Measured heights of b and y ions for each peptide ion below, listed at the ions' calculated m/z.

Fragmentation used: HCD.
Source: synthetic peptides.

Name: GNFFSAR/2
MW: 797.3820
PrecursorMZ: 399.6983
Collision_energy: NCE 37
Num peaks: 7
172.072 34 b2
175.119 59 y1
246.156 13 y2
319.140 3 b3
333.188 100 y3
480.257 70 y4
627.325 29 y5

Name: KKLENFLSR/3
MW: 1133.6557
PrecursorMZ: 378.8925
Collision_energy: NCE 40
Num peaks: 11
129.102 37 b2++
175.119 61 y1
257.197 4 b2
262.151 100 y2
370.281 2 b3
375.235 76 y3
499.324 5 b4
522.303 22 y4
613.367 1 b5
636.346 4 y5
765.389 1 y6

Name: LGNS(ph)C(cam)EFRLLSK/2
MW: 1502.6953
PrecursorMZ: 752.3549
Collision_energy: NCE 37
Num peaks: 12
147.113 80 y1
171.113 22 b2
234.145 100 y2
285.156 16 b3
347.229 25 y3
460.313 9 y4
522.702 10 b8++
616.414 26 y5
763.482 50 y6
892.525 26 y7
1052.556 31 y8
1157.481 10 b9

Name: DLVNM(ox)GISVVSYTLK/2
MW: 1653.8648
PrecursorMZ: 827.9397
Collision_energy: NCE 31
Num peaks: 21
147.113 17 y1
229.118 72 b2
260.197 10 y2
328.187 20 b3
361.245 20 y3
442.230 10 b4
524.308 13 y4
589.265 12 b5
607.328 3 y11++
611.340 45 y5
646.286 4 b6
664.350 9 y12++
710.408 35 y6
713.884 3 y13++
759.371 4 b7
809.477 20 y7
896.509 100 y8
1009.593 16 y9
1066.614 65 y10
1213.650 14 y11
1327.693 26 y12